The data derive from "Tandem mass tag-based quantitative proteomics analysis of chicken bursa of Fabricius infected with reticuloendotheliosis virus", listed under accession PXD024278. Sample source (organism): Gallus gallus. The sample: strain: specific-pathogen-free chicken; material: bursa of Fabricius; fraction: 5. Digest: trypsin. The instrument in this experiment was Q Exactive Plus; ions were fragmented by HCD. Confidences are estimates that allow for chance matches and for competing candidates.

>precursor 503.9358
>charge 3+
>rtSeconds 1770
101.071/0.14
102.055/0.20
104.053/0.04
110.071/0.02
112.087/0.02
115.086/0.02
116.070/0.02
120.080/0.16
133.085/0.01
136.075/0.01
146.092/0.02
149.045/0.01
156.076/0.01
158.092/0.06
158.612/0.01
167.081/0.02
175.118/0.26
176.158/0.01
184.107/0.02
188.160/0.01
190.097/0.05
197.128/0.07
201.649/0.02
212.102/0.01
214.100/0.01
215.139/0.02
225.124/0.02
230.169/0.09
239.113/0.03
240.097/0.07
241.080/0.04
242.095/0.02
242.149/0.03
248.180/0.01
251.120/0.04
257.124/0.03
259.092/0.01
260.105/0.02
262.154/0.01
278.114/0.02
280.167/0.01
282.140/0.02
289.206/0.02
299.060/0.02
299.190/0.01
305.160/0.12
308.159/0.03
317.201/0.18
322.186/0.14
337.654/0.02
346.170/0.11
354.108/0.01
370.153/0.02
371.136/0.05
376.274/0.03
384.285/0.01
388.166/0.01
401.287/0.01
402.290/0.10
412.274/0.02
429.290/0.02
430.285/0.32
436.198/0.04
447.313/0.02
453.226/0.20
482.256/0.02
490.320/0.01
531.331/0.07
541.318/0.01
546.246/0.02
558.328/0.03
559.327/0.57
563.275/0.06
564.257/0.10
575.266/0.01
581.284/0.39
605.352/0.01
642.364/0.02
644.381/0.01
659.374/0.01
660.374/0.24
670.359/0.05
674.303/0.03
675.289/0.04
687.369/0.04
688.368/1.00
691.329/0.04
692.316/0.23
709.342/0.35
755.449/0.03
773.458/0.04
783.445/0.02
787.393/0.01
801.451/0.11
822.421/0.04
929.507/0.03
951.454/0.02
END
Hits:
1. (+229.16)-SIEEIQQMFR, firm
Modifications: a TMT 6/10/11-plex tag on the N-terminus
Chemical formula: C63[13C]4H109N16[15N]O20S
Theoretical neutral mass: 1508.7860 Da
Share of listed intensity explained: 80%
Protein: Thiosulfate sulfurtransferase (TST, P25324)
Species: Gallus gallus
Order taken from the database: none
Fragment annotation: 101.071 Q immonium, 102.055 E immonium, 104.053 M immonium, 112.087 R-NH3 immonium, 120.080 F immonium, 158.092 y1-NH3, 175.118 y1, 230.169 whole tag, 241.080 int EE-H2O, 242.149 int IQ, 257.124 int QQ, 259.092 int EE, 260.105 int QM, 289.206 a1, 305.160 y2-NH3, 317.201 b1, 322.186 y2, 388.166 int QQM, 402.290 a2, 412.274 b2-H2O, 430.285 b2, 436.198 y3-NH3, 453.226 y3, 531.331 a3, 541.318 b3-H2O, 559.327 b3, 563.275 y4-H2O, 564.257 y4-NH3, 581.284 y4, 660.374 a4, 670.359 b4-H2O, 688.368 b4, 692.316 y5-NH3, 709.342 y5, 773.458 a5, 783.445 b5-H2O, 801.451 b5, 822.421 y6, 929.507 b6